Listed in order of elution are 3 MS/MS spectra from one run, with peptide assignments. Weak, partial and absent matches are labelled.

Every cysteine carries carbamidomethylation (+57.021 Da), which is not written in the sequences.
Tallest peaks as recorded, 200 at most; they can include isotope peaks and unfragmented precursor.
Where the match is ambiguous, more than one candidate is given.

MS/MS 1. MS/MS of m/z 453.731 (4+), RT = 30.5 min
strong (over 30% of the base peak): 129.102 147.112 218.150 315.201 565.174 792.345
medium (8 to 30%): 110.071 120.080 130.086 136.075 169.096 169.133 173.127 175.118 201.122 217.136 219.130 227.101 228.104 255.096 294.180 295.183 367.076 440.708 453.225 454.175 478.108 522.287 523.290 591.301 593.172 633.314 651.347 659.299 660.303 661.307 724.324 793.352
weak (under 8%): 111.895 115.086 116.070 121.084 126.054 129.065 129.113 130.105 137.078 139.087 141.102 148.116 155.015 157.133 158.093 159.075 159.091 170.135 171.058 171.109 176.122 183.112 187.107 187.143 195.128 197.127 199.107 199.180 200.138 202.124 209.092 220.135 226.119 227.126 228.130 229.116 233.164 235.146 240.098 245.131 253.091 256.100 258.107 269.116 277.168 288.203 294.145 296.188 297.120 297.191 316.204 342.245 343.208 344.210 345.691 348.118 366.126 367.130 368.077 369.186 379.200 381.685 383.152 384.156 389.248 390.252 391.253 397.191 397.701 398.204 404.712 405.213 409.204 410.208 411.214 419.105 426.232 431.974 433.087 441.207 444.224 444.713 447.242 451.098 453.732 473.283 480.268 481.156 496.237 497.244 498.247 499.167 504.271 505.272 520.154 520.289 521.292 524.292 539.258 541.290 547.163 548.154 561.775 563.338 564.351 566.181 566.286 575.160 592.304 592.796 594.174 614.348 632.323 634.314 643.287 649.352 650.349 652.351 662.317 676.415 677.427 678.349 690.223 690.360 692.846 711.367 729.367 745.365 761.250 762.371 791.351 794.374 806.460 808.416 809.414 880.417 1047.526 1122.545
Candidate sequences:
  SGT[-18.0106]SISIHDIEVSDNKK (very low, 15%)
  S[-18.0106]GTSISIHDIEVSDNKK (very low, 10%)
  SGTS[-18.0106]ISIHDIEVSDNKK (very low, 10%)
The fragments leave the site open.
Measured neutral mass: 1810.895 Da
Identified fragments (first sequence): y1+ = 147.112, y1-H2O+ = 129.102, y1-NH3+ = 130.086, H immonium = 110.071, b9++ = 440.708, y5+ = 591.301, y4+ = 504.271, y3+ = 389.248, prec++++ = 453.732, b10++ = 497.244, y7++ = 410.208, b4-H2O+ = 297.120, y4+ M+1 = 505.272, y12++ = 692.846, y1+ M+1 = 148.116, y6+ = 690.360, y5+ M+1 = 592.304, b9++ M+1 = 441.207, b11++ = 561.775, y3++ = 195.128, y1-H2O+ M+1 = 130.105, y11++ = 649.352, y16++++ = 431.974, y10++ = 592.796, b11+ = 1122.545, b9+ = 880.417, y9+ = 1047.526, y6++ = 345.691

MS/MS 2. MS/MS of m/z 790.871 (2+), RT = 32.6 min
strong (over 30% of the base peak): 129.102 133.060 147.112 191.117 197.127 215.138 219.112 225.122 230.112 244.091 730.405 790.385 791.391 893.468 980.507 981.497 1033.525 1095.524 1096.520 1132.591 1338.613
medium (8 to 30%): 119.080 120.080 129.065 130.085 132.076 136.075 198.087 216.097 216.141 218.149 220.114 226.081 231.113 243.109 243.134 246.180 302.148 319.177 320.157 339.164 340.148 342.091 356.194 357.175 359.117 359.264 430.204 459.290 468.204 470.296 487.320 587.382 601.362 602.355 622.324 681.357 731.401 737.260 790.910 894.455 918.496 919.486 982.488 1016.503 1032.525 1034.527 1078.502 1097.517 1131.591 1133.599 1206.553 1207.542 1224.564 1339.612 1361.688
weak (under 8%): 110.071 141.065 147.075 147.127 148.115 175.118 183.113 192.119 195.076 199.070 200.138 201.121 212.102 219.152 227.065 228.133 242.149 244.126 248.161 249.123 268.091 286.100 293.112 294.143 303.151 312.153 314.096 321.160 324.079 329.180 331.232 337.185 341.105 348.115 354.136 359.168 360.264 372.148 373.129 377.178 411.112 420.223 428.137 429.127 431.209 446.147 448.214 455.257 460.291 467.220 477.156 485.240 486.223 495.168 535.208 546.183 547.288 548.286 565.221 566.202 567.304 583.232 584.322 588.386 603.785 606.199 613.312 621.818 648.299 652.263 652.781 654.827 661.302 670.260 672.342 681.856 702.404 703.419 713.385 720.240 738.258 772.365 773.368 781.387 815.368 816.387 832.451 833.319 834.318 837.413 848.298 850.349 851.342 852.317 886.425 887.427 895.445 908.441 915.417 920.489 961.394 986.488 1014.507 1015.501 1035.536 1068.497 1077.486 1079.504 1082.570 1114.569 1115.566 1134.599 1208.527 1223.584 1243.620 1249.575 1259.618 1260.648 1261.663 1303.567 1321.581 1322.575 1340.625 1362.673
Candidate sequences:
  ELNQ[+0.9840]DSYENQLVK (high, 95%)
  ELN[+0.9840]QDSYENQLVK (very low, 5%)
The fragments leave the site open.
Modified residues: deamidation on Q4
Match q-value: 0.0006
Measured neutral mass: 1579.727 Da
Identified fragments (first sequence): a2+ = 215.138, y1+ = 147.112, y9+ = 1095.524, y9+ M+1 = 1096.520, y8+ = 980.507, y1-H2O+ = 129.102, y7+ = 893.468, b2-H2O+ = 225.122, y6+ = 730.405, y11+ = 1338.613, y1-NH3+ = 130.085, y2+ = 246.180, y5+ = 601.362, b3+ = 357.175, b2+ = 243.134, y6+ M+1 = 731.401, y11+ M+1 = 1339.612, y3+ = 359.264, int(NQ[+0.9840]D) = 359.117, Y immonium = 136.075, b3-H2O+ = 339.164, y9+ M+2 = 1097.517, b3-NH3+ = 340.148, y10-H2O+ = 1206.553, y4+ = 487.320, y9-NH3+ = 1078.502, a2+ M+1 = 216.141, y4-NH3+ = 470.296, int(NQL) = 356.194, b4-H2O+ = 468.204, y10+ = 1224.564, a3+ = 329.180, b5-H2O+ = 583.232, b7+ = 851.342, y10-H2O++ = 603.785, int(ENQ) = 372.148, b4+ = 486.223, y11-NH3+ = 1321.581, y9-NH3+ M+1 = 1079.504, int(NQ[+0.9840]DS) = 446.147, y6-NH3+ = 713.385, int(ENQ-H2O) = 354.136, b7-H2O+ = 833.319, int(Q[+0.9840]DSY) = 495.168, y1+ M+1 = 148.115, int(NQLV) = 455.257, y11+ M+2 = 1340.625, y3+ M+1 = 360.264, y11-NH3+ M+1 = 1322.575, y11-NH3++ = 661.302, int(YENQ) = 535.208, b6-H2O+ = 670.260, b7-H2O+ M+1 = 834.318

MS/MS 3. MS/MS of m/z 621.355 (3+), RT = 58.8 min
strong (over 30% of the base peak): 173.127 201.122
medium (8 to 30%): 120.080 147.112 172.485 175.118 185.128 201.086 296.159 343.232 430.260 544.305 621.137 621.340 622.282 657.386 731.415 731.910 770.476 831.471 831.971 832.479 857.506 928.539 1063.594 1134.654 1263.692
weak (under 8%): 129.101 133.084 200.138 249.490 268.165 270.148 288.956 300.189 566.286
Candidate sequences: none found
Measured neutral mass: 1861.043 Da

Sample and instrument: Proteolytic enzyme: trypsin. Precursors were fragmented using HCD; instrument: Orbitrap Exploris 480.